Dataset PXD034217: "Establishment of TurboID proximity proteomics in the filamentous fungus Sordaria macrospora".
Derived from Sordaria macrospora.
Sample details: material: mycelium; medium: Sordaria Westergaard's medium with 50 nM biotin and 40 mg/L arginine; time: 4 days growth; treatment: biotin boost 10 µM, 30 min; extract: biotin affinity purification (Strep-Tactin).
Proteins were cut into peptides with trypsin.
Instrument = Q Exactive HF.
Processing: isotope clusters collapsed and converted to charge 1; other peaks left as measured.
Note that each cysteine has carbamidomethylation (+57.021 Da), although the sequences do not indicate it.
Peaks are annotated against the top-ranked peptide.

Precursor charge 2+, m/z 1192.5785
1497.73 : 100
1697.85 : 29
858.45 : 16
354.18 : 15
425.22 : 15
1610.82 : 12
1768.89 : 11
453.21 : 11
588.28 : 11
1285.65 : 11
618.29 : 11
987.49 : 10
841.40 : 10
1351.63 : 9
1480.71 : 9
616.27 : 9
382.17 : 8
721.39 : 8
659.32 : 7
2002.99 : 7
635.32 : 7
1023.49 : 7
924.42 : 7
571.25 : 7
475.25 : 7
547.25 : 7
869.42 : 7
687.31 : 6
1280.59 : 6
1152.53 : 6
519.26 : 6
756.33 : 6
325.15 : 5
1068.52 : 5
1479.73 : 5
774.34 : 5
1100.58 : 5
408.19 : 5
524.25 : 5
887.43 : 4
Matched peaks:
1497.73: y13
1697.85: y15
858.45: y7
354.18: a5
425.22: a6
1610.82: y14
1768.89: y16
453.21: b6
588.28: a7
1285.65: y11
987.49: y8
1480.71: y13-NH3
616.27: b7
382.17: b5
721.39: y6
659.32: a8
2002.99: y18
475.25: y4
869.42: b10-H2O
687.31: b8
756.33: b9-H2O
325.15: int(AN[Ammonia-loss]GV)
1479.73: y13-H2O
774.34: b9
1100.58: y9
887.43: b10
Suggested sequence: GAN[Ammonia-loss]GVAYASLPDNAIEHFVEQAK
Probability: 70%
Other contenders: -
Neutral mass: 2383.142 Da